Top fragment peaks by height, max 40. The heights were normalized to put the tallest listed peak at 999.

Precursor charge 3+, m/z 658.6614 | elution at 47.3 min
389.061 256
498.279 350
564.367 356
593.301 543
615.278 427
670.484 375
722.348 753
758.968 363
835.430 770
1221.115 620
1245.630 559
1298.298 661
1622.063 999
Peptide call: AEDWLNPDVVLEAFEAR (fairly confident, 90%)
Modifications: none; Molecular formula: C89H132N22O29; Precursor mass error: +4.7 ppm; Explained intensity: 43%; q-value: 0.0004; Order taken from the database: A1-L5, P7-V10, A13-R17
Assigned peaks:
593.301	y5
615.278	b5
722.348	y6
835.430	y7
1245.630	y11

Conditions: Biological source: Arabidopsis thaliana. Recorded for this sample: strain: Col-0; time: 2.5 weeks growth; medium: soil, 16 hour photoperiod. Enzyme: trypsin. Acquisition was done on Q Exactive.